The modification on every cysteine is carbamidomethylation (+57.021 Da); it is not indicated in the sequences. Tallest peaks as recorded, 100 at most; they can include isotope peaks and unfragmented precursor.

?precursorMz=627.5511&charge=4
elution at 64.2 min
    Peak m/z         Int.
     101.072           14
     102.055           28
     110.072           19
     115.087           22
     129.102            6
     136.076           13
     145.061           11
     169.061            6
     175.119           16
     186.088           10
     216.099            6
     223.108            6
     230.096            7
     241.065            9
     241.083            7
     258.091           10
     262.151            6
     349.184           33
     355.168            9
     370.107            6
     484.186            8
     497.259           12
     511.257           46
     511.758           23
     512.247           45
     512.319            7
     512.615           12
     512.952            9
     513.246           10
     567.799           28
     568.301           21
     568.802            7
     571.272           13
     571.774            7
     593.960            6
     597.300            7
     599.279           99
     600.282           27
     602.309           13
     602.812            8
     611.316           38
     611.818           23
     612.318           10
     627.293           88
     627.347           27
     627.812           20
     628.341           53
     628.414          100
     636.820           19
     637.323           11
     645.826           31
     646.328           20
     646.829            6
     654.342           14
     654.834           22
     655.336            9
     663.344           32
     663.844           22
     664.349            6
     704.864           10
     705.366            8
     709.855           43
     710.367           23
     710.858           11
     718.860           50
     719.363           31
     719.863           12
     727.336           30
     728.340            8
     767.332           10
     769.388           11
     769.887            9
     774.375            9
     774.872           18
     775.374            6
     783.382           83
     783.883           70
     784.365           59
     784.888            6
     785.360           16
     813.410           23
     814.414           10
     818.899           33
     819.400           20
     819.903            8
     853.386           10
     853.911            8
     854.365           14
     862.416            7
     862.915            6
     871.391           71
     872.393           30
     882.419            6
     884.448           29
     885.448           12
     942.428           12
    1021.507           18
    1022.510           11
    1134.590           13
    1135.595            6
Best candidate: RLLEGEDAHLSSQQ[Deamidated]ASGQSYSSR [95%] or RLLEGEDAHLSSQ[Deamidated]QASGQSYSSR [5%]
Modified residues: deamidation on Q14
Chemical formula: C102H163N33O41
Mass error: +2.7 ppm
Matched intensity: 68%
Cleavages seen: 17 of 22
Neutral mass: 2506.175 Da
Ion assignments (best match): imm(Q) (101.07); imm(E) (102.06); imm(H) (110.07); imm(Y) (136.08); int(SG) (145.06); y1+ (175.12); int(GQ) (186.09); int(SQ) (216.10); y2+ (262.15); y3+ (349.18); y6-H2O++ (355.17); b9++ (511.26); b9++ 13C (511.76); y4+ (512.25); b4+ (512.32); b10++ (567.80); b10++ 13C (568.30); b10++ 13C2 (568.80); y5+ (599.28); y5+ 13C (600.28); b11-H2O++ (602.31); b11-H2O++ 13C (602.81); b11++ (611.32); b11++ 13C (611.82); b11++ 13C2 (612.32); b12-H2O++ (645.83); b12-H2O++ 13C (646.33); b12-H2O++ 13C2 (646.83); b12++ (654.83); b12++ 13C (655.34); b13-H2O++ (709.86); b13++ (718.86); b13++ 13C (719.36); b13++ 13C2 (719.86); y6+ (727.34); y6+ 13C (728.34); y7-NH3+ (767.33); b14-H2O++ (774.38); b14-NH3++ (774.87); b14-NH3++ 13C (775.37); b14++ (783.38); b14++ 13C (783.88); y7+ (784.37); b7+ (813.41); b7+ 13C (814.41); b15++ (818.90); b15++ 13C (819.40); b15++ 13C2 (819.90); y8-H2O+ (853.39); b16-NH3++ (853.91); y8-NH3+ (854.37); b16++ (862.42); b16++ 13C (862.92); y8+ (871.39); y8+ 13C (872.39); b8+ (884.45); b8+ 13C (885.45); y9+ (942.43); b9+ (1021.51); b9+ 13C (1022.51); b10+ (1134.59); b10+ 13C (1135.60)

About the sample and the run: The material is from Homo sapiens. Proteins were digested with trypsin. MS2 fragmentation method: HCD.